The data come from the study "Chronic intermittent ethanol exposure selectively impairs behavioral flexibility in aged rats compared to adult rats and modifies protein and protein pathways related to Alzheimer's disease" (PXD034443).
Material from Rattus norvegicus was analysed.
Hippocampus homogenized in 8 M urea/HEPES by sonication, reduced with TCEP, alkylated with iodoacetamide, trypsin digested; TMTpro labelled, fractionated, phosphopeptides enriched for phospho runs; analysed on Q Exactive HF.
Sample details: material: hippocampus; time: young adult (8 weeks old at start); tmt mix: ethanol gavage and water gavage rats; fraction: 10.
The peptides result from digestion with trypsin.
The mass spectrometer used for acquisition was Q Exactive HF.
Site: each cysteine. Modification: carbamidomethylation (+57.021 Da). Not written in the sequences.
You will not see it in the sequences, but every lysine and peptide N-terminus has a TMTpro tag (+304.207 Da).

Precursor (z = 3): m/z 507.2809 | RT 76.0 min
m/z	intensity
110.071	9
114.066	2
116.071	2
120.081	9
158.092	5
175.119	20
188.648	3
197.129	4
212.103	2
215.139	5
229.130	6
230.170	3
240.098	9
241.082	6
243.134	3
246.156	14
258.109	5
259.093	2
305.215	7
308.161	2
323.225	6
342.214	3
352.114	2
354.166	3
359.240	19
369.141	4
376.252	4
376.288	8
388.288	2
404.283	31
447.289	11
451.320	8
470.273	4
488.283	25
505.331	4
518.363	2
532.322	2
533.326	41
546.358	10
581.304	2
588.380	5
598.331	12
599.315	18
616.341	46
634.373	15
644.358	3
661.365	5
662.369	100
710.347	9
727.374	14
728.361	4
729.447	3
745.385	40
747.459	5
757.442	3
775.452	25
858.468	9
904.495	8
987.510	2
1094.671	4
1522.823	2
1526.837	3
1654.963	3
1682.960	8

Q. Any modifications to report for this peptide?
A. Nope.

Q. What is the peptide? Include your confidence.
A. VEELEQELAR
Assignment confidence: 0.99

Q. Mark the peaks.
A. 158.092 is y1-NH3 | 175.119 is y1 | 215.139 is int EL-CO | 229.130 is y2-NH3 | 240.098 is int EQ-H2O | 241.082 is int EE-H2O | 243.134 is int EL | 246.156 is y2 | 258.109 is int EQ | 259.093 is int EE | 305.215 is tag ion | 342.214 is y3-NH3 | 359.240 is y3 | 376.288 is a1 | 404.283 is b1 | 470.273 is y4-H2O | 488.283 is y4 | 505.331 is a2 | 533.326 is b2 | 598.331 is y5-H2O | 599.315 is y5-NH3 | 616.341 is y5 | 634.373 is a3 | 644.358 is b3-H2O | 662.369 is b3 | 727.374 is y6-H2O | 728.361 is y6-NH3 | 745.385 is y6 | 747.459 is a4 | 757.442 is b4-H2O | 775.452 is b4 | 858.468 is y7 | 904.495 is b5 | 987.510 is y8

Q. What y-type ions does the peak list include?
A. y1, y2, y3, y4, y5, y6, y7 and y8.